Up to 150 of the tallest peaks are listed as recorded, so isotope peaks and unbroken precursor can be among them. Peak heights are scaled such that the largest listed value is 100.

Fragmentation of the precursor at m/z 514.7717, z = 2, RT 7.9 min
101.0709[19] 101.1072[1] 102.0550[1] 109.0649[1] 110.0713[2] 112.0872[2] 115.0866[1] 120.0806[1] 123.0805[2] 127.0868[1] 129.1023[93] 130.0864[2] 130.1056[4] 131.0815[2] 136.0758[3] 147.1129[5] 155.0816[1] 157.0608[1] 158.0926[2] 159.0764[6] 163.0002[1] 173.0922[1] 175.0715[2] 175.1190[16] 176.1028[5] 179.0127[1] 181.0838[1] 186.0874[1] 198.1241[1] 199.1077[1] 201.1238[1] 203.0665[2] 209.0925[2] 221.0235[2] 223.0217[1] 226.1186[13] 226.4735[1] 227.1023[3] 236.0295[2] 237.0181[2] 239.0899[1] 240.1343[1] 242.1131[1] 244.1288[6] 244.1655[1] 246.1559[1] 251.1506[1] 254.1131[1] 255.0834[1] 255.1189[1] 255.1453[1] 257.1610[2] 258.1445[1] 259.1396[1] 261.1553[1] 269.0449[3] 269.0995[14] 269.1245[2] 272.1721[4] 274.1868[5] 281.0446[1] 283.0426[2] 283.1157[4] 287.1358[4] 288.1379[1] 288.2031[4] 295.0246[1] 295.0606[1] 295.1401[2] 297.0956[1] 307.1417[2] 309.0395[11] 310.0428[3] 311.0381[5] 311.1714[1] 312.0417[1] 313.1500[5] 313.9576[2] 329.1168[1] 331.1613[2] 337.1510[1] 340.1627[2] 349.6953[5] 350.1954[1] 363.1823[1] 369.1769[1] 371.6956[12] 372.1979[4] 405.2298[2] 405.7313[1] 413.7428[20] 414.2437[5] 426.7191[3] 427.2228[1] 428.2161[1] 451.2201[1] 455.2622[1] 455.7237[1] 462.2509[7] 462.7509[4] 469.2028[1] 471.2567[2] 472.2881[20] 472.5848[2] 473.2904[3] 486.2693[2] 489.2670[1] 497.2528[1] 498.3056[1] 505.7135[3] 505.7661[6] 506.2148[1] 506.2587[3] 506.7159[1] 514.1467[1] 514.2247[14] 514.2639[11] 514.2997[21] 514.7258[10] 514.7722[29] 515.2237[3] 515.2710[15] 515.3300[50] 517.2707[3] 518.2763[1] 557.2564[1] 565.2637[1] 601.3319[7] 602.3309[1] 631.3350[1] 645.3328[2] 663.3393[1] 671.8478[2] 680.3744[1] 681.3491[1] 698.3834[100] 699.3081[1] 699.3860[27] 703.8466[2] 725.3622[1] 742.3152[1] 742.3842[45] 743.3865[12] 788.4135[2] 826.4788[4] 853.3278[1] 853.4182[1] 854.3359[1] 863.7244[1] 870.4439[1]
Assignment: SDKPEPTVR, 0.99
Calculated monoisotopic mass: 1027.5298 Da
Explained intensity: 38%
Protein: Aldehyde dehydrogenase (C0Q91_21180, A0A126Y6T8)
Organism: Streptomyces albidoflavus
Precursor neutral mass: 1027.529 Da
Stretches of unproven order: P6-T7
Fragment matches: 175.1190 y1, 274.1868 y2, 472.2881 y4, 601.3319 y5, 698.3834 y6, 349.6953 y6++, 826.4788 y7, 413.7428 y7++, 471.2567 y8++, 203.0665 b2, 331.1613 b3, 428.2161 b4, 557.2564 b5, 158.0926 y1-NH3, 257.1610 y2-NH3, 455.2622 y4-NH3, 680.3744 y6-H2O, 405.2298 y7-NH3++, 462.2509 y8-H2O++, 313.1500 b3-H2O, 369.1769 b7-H2O++, 175.0715 a2, 505.7661 prec-H2O++, 506.2587 prec-NH3++, 514.7722 prec++, 101.1072 imm. K, 102.0550 imm. E, 112.0872 imm. R-NH3, 350.1954 y6++ isotope, 405.7313 y7-NH3++ isotope, 414.2437 y7++ isotope, 462.7509 y8-H2O++ isotope, 473.2904 y4 isotope, 515.2710 prec++ isotope, 602.3309 y5 isotope, 699.3860 y6 isotope

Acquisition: Protease for the digest: trypsin. Note that the data were acquired on Orbitrap Exploris 480 with HCD fragmentation.